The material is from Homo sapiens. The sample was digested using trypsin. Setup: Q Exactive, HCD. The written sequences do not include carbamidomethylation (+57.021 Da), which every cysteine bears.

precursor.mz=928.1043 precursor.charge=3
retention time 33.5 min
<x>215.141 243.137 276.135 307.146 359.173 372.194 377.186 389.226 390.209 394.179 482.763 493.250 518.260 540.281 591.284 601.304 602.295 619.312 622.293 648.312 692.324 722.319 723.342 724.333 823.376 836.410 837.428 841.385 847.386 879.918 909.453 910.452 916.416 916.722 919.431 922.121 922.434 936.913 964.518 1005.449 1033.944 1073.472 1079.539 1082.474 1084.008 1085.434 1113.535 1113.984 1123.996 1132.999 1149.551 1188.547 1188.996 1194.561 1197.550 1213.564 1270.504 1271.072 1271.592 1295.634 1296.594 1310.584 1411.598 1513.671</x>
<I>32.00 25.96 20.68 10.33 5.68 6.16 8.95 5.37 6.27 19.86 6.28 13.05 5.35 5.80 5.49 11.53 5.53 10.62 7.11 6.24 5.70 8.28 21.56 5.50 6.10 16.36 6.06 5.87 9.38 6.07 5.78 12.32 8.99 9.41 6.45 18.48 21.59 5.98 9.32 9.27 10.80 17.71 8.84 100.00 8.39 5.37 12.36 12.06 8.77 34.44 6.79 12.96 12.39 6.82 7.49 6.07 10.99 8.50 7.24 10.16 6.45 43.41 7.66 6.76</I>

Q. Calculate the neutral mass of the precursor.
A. M = (m/z − 1.00728) × 3 = 2781.291 Da.

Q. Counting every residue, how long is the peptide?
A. 24 residues long.

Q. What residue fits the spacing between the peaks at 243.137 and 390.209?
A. Difference 147.072, in line with phenylalanine (F) (residue mass 147.068).

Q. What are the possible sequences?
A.
1) ELFQTPGHTEESMTDDKITEVSCK	0.99

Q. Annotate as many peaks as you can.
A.
215.141: a2
243.137: b2
276.135: internal FQ
307.146: y2
359.173: internal FQT-H2O
372.194: b3-H2O
377.186: internal FQT
390.209: b3
394.179: y3
482.763: y8++
493.250: y4
518.260: b4
540.281: y9++
601.304: b5-H2O
602.295: b5-NH3
619.312: b5
622.293: y5
648.312: y11++
723.342: y6
836.410: y7
847.386: y22+++
910.452: b8
922.434: precursor-NH3+++
936.913: y16++
964.518: y8
1005.449: y17++
1033.944: y18++
1073.472: y19-H2O++
1079.539: y9
1082.474: y19++
1123.996: y20-H2O++
1132.999: y20++
1188.547: y21-NH3++
1194.561: y10
1295.634: y11
1513.671: y13